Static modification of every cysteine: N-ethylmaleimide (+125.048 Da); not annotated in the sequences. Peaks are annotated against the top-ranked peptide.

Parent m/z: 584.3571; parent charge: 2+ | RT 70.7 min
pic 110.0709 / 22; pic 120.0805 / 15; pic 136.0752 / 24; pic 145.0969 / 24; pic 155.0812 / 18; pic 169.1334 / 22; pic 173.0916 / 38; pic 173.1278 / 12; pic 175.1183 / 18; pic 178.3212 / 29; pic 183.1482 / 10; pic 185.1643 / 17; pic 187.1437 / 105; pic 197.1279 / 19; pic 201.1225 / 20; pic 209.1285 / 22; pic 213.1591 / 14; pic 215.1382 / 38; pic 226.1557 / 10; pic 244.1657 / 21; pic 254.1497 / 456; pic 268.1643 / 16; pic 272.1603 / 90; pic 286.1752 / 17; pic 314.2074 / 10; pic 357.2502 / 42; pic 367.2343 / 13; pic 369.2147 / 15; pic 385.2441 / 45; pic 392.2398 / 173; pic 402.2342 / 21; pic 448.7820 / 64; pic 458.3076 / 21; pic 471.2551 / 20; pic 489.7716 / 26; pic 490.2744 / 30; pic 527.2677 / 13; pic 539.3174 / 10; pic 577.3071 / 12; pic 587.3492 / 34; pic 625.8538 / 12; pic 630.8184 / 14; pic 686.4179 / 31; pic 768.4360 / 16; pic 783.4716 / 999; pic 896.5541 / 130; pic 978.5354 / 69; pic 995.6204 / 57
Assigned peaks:
  145.0969 a2
  155.0812 b2-H2O
  169.1334 PV-CO internal
  173.0916 b2
  173.1278 TV-CO internal
  175.1183 y1
  185.1643 VL-CO internal
  197.1279 PV internal
  201.1225 TV internal
  213.1591 VL internal
  244.1657 a3
  254.1497 b3-H2O
  272.1603 b3
  314.2074 TVL internal
  357.2502 a4
  367.2343 b4-H2O
  385.2441 b4
  392.2398 y7++
  448.7820 y8++
  458.3076 y4
  587.3492 y5
  686.4179 y6
  783.4716 y7
  896.5541 y8
  995.6204 y9
Putative peptide: ATVLPVEAIVR
Reliability: 0.99
Calculated monoisotopic mass: 1166.7023 Da
Precursor error: -2.3 ppm
Explained intensity: 81%
Bonds covered: 7 of 10
Observed mass: 1166.700 Da
Stretches of unproven order: A1-T2, A8-V10

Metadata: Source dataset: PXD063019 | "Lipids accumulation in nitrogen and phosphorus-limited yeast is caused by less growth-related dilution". The study's record names Yarrowia lipolytica and Rhodotorula toruloides. Recorded for this sample: strain: IFO0880; material: cells; method: label-free data-dependent acquisition, Orbitrap Fusion Lumos. Protease for the digest: trypsin. Fragmentation was done with HCD.